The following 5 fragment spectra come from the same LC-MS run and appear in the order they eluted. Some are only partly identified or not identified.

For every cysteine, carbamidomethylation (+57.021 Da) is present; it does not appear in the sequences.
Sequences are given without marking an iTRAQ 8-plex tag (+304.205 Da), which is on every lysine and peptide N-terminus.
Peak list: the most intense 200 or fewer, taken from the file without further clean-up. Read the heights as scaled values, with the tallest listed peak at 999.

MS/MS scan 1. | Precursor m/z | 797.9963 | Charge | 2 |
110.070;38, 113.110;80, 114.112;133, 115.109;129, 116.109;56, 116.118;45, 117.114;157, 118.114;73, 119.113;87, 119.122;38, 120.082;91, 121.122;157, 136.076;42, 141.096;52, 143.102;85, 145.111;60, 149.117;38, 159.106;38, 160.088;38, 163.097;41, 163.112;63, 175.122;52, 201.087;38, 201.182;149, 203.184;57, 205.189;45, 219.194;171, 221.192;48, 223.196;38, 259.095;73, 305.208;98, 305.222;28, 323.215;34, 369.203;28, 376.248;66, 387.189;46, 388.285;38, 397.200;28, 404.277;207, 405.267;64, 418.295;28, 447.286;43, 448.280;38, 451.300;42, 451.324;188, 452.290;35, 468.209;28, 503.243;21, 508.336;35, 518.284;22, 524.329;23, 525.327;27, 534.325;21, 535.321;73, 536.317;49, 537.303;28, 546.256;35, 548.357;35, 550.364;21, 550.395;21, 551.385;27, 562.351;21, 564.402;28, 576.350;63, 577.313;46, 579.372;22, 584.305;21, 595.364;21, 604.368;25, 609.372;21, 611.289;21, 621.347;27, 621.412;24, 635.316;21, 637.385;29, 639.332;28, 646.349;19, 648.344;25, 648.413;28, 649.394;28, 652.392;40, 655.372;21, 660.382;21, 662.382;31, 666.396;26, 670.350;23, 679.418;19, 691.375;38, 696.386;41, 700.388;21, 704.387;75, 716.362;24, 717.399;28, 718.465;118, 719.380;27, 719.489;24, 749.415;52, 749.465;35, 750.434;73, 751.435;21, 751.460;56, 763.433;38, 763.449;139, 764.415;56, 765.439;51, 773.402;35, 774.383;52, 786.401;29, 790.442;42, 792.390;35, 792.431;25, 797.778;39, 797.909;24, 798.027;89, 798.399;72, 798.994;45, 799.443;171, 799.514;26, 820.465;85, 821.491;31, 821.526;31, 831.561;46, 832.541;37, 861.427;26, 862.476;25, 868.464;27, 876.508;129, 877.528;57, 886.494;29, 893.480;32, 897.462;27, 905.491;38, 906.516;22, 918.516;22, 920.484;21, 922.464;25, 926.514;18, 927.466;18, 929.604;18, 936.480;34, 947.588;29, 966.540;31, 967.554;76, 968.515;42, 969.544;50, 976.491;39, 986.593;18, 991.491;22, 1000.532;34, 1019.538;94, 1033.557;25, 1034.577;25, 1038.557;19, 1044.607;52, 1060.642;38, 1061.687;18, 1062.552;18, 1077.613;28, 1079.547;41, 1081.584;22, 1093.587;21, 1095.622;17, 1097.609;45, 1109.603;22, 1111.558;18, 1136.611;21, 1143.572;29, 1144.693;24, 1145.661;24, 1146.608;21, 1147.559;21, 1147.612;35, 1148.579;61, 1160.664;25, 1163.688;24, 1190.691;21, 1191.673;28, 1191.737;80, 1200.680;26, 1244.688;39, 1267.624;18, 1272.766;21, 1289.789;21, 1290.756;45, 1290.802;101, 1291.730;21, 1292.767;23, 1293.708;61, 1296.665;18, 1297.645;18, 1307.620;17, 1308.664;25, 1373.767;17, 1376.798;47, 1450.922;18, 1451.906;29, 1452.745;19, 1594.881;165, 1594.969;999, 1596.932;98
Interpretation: VMLDLPAVK with an M+1 precursor [75%]
Annotation:
- reporter ion, 113.11
- reporter ion, 114.11
- reporter ion, 115.11
- reporter ion, 116.11
- reporter ion, 116.12
- reporter ion, 117.11
- reporter ion, 118.11
- reporter ion, 119.11
- reporter ion, 119.12
- reporter ion, 121.12
- b1, 404.28
- y1, 451.32
- b2, 535.32
- y2, 550.40
- y3, 621.41
- b3, 648.41
- y4, 718.47
- b4, 763.43
- y5, 831.56
- b5, 876.51
- b7, 1044.61
- y8, 1190.69

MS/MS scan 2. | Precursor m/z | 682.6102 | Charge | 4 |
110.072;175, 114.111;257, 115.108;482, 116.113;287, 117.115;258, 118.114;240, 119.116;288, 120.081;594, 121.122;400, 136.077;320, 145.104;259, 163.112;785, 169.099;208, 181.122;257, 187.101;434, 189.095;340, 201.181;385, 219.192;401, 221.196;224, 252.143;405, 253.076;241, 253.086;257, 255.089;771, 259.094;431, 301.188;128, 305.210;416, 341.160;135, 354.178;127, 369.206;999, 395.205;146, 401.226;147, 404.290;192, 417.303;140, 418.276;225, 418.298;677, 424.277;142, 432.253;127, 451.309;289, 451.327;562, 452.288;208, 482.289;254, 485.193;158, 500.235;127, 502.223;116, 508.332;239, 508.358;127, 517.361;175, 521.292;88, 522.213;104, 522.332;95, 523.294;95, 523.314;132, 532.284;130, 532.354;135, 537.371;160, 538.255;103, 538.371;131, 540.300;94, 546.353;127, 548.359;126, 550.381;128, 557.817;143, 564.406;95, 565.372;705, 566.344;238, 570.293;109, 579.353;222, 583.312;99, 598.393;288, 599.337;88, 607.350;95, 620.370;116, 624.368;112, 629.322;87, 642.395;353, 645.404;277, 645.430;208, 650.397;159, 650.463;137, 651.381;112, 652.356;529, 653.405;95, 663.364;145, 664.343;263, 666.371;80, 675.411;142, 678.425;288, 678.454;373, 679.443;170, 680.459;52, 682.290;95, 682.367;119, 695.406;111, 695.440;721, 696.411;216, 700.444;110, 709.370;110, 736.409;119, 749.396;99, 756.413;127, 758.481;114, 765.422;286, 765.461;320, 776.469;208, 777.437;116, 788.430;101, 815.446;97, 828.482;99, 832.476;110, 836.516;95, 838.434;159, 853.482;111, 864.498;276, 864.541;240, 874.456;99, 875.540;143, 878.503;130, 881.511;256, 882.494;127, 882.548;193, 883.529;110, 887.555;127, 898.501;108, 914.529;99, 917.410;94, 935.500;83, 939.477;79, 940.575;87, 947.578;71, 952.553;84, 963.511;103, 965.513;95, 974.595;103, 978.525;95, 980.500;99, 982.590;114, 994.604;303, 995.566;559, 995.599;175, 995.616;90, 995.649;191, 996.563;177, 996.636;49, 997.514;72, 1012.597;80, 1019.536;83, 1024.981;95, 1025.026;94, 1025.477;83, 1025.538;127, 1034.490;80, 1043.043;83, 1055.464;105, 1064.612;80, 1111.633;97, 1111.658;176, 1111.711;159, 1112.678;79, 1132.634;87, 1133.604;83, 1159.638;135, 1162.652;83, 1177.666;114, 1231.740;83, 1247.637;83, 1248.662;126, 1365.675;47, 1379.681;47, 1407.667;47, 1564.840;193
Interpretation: LFLPEEEFGLDHPAANPLISGR with an M+1 precursor [80%]
Annotation:
- Imm-H, 110.07
- reporter ion, 114.11
- reporter ion, 115.11
- reporter ion, 116.11
- reporter ion, 117.12
- reporter ion, 118.11
- reporter ion, 119.12
- reporter ion, 121.12
- b1, 418.30
- y4, 432.25
- a2, 537.37
- a2 isotope, 538.37
- y11-18^2+, 557.82
- b2, 565.37
- y6, 642.40
- a3, 650.46
- b3, 678.45
- precursor^4+, 682.37
- y14^2+, 709.37
- y16-18^2+, 838.43
- y9, 898.50
- y10-17, 978.53
- y10, 995.57
- y19^2+, 1025.03
- b16^2+, 1043.04
- y11, 1132.63
- b7, 1162.65
- y12, 1247.64
- y15, 1564.84

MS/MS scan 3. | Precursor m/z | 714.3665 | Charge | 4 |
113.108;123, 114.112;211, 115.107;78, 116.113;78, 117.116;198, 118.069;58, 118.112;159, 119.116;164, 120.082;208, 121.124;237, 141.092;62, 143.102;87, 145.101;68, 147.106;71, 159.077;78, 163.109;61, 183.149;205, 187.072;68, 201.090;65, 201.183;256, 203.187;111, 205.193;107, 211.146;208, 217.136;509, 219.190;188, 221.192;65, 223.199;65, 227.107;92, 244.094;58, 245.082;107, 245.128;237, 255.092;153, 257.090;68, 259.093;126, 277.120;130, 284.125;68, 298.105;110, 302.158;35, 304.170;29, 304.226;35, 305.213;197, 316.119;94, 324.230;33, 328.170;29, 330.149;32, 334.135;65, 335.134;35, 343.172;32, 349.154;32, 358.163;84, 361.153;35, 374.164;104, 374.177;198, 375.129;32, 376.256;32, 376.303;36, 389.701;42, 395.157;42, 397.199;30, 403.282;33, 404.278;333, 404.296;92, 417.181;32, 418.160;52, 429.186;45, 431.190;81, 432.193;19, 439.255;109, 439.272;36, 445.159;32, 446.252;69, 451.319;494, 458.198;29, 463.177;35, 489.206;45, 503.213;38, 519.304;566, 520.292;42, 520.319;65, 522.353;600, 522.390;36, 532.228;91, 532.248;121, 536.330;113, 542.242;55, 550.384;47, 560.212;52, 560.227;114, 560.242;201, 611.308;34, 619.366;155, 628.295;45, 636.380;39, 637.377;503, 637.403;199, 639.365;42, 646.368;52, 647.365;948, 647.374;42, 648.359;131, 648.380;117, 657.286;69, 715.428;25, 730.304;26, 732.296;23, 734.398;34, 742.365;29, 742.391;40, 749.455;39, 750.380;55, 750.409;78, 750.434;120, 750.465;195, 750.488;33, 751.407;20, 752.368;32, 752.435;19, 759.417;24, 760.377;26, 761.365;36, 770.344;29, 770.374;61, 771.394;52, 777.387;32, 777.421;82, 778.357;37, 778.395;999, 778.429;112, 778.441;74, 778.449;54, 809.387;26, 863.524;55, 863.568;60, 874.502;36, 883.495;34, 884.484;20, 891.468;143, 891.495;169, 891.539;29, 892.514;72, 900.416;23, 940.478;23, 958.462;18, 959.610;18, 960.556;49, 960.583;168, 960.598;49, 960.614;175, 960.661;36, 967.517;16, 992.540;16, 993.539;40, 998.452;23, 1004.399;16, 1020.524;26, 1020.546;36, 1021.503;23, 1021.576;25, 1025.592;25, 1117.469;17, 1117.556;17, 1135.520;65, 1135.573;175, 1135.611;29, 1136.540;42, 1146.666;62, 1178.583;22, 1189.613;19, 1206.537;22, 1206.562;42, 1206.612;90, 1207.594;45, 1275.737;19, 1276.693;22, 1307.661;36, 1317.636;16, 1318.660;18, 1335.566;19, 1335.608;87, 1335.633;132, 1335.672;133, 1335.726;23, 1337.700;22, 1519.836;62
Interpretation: VN[+0.9840]QMIEDAEPFEGEPLLDAK [98%]
Formula: C112[13C]14H200N28[15N]2O42S | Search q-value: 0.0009 | Residues whose order the peaks leave open: P10-E12, G13-E14, P15-L16
Annotation:
- reporter ion, 113.11
- reporter ion, 114.11
- reporter ion, 115.11
- reporter ion, 116.11
- reporter ion, 117.12
- reporter ion, 118.11
- reporter ion, 119.12
- DA-28 internal, 159.08
- DA internal, 187.07
- N[+0.9840]Q internal, 244.09
- PF internal, 245.13
- FE internal, 277.12
- GEP internal, 284.13
- tag ion, 305.21
- PLL internal, 324.23
- IED internal, 358.16
- b1, 404.28
- PFEG internal, 431.19
- PFEG internal isotope, 432.19
- PLLD internal, 439.26
- EDAE internal, 445.16
- y1, 451.32
- EPFE internal, 503.21
- b2, 519.30
- y2, 522.35
- y7-18^2+, 536.33
- a3, 619.37
- y3, 637.38
- b3, 647.37
- PFEGEP internal, 657.29
- a4, 750.41
- y4, 750.47
- b4-17, 761.37
- b4, 778.40
- b5, 891.50
- y6, 960.60
- a6, 992.54
- b6, 1020.52
- b7-18, 1117.56
- b7, 1135.57
- y8, 1146.67
- b8, 1206.61
- b9-18, 1317.64
- b9, 1335.63
- y11, 1519.84

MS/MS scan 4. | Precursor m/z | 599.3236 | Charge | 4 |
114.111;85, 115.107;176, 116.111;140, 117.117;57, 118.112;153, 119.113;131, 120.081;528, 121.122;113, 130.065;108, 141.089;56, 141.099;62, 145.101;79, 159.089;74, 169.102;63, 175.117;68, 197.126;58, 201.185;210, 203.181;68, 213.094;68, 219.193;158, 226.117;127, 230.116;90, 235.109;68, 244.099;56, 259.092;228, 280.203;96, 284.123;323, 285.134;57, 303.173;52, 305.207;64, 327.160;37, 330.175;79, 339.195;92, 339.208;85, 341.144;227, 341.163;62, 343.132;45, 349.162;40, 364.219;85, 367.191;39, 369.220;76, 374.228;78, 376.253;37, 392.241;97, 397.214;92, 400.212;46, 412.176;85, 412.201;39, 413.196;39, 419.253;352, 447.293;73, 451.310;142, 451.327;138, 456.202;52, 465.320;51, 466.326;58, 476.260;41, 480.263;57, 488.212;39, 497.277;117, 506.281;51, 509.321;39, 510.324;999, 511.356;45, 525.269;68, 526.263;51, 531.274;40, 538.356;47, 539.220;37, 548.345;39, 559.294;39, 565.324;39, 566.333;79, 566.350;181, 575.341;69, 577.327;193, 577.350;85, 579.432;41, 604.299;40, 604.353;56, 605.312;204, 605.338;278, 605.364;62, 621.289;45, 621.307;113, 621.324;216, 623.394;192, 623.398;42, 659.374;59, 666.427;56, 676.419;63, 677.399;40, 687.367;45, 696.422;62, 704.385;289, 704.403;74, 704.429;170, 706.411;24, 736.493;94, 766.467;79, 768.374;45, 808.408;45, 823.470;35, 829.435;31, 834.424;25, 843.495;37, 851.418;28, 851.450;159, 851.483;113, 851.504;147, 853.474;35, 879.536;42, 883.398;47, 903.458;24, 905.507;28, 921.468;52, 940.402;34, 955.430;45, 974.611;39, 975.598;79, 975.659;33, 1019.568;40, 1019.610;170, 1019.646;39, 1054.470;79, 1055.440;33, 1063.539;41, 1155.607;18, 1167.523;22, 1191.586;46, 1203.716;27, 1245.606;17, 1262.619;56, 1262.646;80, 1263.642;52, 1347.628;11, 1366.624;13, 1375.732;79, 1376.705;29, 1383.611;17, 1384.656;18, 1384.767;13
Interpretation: SNDFDGNLFSILTVDK with an M+1 precursor [85%]; SNDFDGN[+0.9840]LFSILTVDK [5%]
The extra dalton could be deamidation or an isotope peak.
Formula: C93[13C]14H169N25[15N]2O34 | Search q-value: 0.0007 | Residues whose order the peaks leave open: G6-N7, L8-I11, T13-V14
Annotation, taking the likeliest candidate:
- reporter ion, 114.11
- reporter ion, 115.11
- reporter ion, 116.11
- reporter ion, 117.12
- reporter ion, 118.11
- reporter ion, 119.11
- reporter ion, 121.12
- tag ion, 305.21
- b1, 392.24
- y1, 451.33
- b2, 506.28
- y2-18, 548.35
- y2, 566.35
- b3-17, 604.30
- y8-17^2+, 605.36
- b3, 621.31
- y4, 766.47
- b4, 768.37
- y5, 879.54
- b5, 883.40
- y6-18, 974.61
- y6-17, 975.60
- b7, 1054.47
- b10-18, 1383.61

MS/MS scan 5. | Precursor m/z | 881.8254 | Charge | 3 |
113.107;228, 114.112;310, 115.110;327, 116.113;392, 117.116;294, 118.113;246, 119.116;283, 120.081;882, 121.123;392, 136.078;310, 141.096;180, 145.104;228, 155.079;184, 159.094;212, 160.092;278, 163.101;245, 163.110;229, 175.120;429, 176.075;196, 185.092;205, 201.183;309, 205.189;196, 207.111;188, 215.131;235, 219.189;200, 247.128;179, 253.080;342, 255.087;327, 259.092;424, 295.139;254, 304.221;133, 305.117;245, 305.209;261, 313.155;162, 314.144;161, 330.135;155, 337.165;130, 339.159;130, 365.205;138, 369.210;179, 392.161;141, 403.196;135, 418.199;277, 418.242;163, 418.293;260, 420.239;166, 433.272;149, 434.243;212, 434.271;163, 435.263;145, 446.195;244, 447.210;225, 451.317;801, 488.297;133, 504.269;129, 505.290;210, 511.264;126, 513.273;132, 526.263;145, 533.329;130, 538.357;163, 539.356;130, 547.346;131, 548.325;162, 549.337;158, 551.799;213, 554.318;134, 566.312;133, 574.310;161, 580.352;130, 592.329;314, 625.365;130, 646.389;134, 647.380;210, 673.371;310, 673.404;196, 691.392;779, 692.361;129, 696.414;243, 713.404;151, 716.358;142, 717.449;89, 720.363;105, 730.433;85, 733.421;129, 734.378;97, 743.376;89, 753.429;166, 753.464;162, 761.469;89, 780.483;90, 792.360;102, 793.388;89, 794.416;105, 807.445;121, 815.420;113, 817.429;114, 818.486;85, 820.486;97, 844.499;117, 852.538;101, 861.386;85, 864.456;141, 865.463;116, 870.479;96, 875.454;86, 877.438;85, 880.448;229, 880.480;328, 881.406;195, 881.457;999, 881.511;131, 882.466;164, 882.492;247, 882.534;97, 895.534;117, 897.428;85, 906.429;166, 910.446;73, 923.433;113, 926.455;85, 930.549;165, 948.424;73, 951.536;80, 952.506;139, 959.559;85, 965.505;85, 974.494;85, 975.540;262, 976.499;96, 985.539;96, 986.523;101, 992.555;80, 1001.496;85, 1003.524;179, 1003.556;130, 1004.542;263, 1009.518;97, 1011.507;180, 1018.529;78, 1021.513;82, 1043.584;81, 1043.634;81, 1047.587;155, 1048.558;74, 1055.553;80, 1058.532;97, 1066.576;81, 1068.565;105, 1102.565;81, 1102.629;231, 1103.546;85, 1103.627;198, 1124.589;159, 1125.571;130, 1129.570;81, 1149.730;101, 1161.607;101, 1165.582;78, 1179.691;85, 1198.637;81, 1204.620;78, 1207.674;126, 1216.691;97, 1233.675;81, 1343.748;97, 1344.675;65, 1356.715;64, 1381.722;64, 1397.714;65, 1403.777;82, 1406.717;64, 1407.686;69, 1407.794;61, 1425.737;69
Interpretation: EASVPSQVLMGILEEGASSK with an M+3 precursor [99%]
Formula: C100[13C]14H194N28[15N]2O38S | Residues whose order the peaks leave open: E1-A2, P5-Q7, V8-L9, M10-I12, A17-S18
Annotation:
- reporter ion, 113.11
- reporter ion, 114.11
- reporter ion, 115.11
- reporter ion, 116.11
- reporter ion, 117.12
- reporter ion, 118.11
- reporter ion, 119.12
- reporter ion, 121.12
- tag ion, 305.21
- y1, 451.32
- b2, 505.29
- y2, 538.36
- y2 isotope, 539.36
- b3-18, 574.31
- b3, 592.33
- b4-18, 673.37
- b4, 691.39
- y4, 696.41
- y5, 753.43
- y6-18, 864.46
- y6-18 isotope, 865.46
- y16^2+, 975.54
- b7-18, 985.54
- b7-17, 986.52
- b7, 1003.52
- y7, 1011.51
- y18^2+, 1068.57
- y8, 1124.59
- b9-17, 1198.64
- y11, 1425.74

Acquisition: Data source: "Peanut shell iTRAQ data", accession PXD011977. Sample from Arachis hypogaea. Experimental condition: run type: fraction series; material: shell; extract: high-pH reversed-phase peptide fraction; itraq channels: mixed treatment conditions. Digestion was done with trypsin. The mass spectrometer used for acquisition was TripleTOF 5600.